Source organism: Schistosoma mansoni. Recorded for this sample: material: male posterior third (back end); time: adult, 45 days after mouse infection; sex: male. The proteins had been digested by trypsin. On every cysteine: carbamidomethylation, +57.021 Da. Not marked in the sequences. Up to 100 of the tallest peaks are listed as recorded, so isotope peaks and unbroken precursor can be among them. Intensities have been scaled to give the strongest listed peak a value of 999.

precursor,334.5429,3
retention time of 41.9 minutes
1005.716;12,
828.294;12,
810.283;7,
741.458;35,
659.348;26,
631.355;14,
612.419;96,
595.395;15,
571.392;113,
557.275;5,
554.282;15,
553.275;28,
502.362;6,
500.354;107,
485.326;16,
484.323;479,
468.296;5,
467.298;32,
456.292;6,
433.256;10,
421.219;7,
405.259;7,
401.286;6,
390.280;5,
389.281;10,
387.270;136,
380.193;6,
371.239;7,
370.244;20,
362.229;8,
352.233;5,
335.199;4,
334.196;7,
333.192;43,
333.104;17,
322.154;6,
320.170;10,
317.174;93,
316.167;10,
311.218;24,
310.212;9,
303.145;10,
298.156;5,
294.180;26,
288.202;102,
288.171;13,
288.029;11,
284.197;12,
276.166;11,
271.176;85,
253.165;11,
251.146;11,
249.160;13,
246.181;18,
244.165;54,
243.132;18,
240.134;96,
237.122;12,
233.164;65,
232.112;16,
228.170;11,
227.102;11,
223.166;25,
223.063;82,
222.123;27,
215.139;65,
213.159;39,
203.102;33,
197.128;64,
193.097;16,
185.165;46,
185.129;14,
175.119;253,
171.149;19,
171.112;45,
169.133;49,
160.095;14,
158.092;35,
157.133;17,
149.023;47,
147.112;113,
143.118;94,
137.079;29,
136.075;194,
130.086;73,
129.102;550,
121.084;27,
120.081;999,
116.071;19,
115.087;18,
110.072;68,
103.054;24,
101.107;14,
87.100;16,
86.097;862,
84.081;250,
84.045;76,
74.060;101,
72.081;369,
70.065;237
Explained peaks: y1 175.119, y2 288.202, y3 387.270, y4 484.323, y5 612.419, y6 741.458, y1-NH3 158.092, y2-NH3 271.176, y3-NH3 370.244, y4-NH3 467.298, y5-NH3 595.395, y6-H2O²⁺ 362.229, a2 233.164, int. PV-CO 169.133, int. VI-CO 185.165, int. PV 197.128, int. VI 213.159, int. LE-CO 215.139, int. LE 243.132, int. PVI 310.212, imm P 70.065, imm V 72.081, imm E-H2O 84.045, imm K-NH3 84.081, imm L/I 86.097, imm K 101.107, imm F 120.081, imm L/I+i 87.100, imm F+i 121.084, y4+i 485.326
Possible peptides: {"FLEKPVIR": "99%"}
Chemical formula: C48H80N12O11
Share of listed intensity explained: 63%
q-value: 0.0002
Order not fixed by the main ion series: F1-L2